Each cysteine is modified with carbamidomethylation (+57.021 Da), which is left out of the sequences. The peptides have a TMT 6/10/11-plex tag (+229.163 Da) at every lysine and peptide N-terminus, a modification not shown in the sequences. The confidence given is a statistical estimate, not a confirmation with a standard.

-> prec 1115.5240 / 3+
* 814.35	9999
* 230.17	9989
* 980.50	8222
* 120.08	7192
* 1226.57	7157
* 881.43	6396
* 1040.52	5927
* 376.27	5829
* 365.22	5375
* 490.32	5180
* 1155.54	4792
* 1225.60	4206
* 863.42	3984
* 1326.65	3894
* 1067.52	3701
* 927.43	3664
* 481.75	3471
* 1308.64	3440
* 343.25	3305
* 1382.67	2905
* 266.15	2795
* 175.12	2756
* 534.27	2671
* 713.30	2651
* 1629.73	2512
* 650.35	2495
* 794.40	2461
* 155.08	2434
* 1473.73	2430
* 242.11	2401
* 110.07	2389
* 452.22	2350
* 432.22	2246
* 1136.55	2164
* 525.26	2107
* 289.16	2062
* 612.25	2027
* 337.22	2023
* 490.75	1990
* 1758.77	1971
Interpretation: LFCSGSVSSATFLESCGVADLITTCYGGR
Conf.: 99%
PTMs: only the fixed ones; Precursor error: -6.7 ppm; Explained intensity: 77%; Bond coverage: 23 of 28
Fragment ions: 120.08: immonium F, 175.12: y1, 230.17: tag ion, 289.16: y3, 343.25: b1, 452.22: y4, 490.32: b2, 612.25: y5, 650.35: b3, 713.30: y6, 794.40: b5, 814.35: y7, 863.42: b6-H2O, 881.43: b6, 927.43: y8, 980.50: b7, 1040.52: y9, 1067.52: b8, 1136.55: b9-H2O, 1155.54: y10, 1225.60: b10, 1226.57: y11, 1308.64: b11-H2O, 1326.65: b11, 1382.67: y13, 1473.73: b12, 1629.73: y15, 1758.77: y16

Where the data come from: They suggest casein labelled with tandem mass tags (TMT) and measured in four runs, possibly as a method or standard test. The proteins were cleaved with trypsin. Frag. method: HCD.